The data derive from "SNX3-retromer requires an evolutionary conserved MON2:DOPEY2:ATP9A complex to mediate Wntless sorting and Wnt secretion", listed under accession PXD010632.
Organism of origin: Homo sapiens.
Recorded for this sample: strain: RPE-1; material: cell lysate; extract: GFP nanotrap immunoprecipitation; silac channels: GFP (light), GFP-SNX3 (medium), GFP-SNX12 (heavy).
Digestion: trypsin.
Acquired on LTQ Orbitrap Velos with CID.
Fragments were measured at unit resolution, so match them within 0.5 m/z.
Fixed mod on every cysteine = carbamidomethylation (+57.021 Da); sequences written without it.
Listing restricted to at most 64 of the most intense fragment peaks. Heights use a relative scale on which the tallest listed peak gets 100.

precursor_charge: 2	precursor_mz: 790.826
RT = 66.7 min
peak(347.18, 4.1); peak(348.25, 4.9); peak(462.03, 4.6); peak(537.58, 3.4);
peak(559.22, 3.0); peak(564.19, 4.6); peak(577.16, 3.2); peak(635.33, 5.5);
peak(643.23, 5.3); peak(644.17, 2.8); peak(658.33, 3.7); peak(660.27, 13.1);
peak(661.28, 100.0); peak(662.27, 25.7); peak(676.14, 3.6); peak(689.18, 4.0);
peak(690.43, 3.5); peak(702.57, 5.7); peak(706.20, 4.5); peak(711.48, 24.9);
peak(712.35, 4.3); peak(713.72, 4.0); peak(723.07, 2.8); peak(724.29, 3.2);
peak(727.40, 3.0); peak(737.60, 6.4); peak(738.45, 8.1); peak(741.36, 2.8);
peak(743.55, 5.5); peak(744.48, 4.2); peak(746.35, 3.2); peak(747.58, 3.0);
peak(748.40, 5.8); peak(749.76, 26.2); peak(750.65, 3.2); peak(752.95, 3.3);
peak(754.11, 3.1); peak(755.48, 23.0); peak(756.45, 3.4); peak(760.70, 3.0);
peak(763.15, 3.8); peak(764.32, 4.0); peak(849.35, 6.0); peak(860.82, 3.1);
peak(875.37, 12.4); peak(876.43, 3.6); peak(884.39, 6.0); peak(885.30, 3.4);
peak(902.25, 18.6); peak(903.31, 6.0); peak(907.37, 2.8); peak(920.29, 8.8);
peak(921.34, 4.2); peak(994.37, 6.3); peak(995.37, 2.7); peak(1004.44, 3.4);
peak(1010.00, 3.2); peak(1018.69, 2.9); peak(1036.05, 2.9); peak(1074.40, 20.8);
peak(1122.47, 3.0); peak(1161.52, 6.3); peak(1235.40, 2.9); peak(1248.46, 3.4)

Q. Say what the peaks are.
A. 348.25 y2 +YR[+10.0083] | 564.19 y4 +SE | 661.28 y5 +P | 875.37 y7 +TI | 1004.44 y8 +E | 347.18 b3 +CGE | 462.03 b4 +D | 577.16 b5 +D | 706.20 b6 +E | 920.29 b8 +TI | 643.23 y5-H2O | 902.25 b8-H2O | 662.27 y5 isotope | 876.43 y7 isotope | 903.31 b8-H2O isotope | 921.34 b8 isotope

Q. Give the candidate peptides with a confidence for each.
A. CGEDDETIPSEYR[+10.0083] [very high, 99%]

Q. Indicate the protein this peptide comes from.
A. Calpastatin (CAST, P20810), residues 328 to 340.

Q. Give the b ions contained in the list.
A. b3, b4, b5, b6 and b8.